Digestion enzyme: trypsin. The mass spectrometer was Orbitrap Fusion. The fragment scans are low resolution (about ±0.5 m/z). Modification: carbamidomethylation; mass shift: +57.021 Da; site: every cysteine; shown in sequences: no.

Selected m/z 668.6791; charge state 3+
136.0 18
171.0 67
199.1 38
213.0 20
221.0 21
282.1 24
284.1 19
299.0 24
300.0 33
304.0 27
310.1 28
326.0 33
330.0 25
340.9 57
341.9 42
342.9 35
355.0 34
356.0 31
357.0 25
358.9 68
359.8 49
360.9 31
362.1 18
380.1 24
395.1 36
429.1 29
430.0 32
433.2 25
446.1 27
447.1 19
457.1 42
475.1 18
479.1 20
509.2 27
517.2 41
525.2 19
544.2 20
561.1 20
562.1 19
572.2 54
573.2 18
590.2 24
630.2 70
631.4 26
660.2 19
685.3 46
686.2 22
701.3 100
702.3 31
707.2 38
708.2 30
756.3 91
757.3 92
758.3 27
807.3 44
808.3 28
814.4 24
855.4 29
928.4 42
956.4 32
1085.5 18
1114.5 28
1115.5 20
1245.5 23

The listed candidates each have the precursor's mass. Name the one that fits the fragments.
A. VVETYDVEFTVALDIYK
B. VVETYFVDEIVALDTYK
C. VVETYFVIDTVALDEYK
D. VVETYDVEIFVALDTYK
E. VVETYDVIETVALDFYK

E; VVETYDVIETVALDFYK. The counts of b and y ions that match are 6 for A, 5 for B, 4 for C, 7 for D and 13 for E.

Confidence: 99%
Interpreted peaks:
- 756.3: y6
- 171.0: a2
- 572.2: y4
- 685.3: y5
- 457.1: y3
- 199.1: b2
- 707.2: b6
- 300.0: a3
- 956.4: y8
- 855.4: y7
- 429.1: b4
- 310.1: y2
- 686.2: y5 13C
- 479.1: y8^2
- 660.2: b12^2
- 525.2: b9^2
- 136.0: imm(Y)
- 1085.5: y9
- 573.2: y4 13C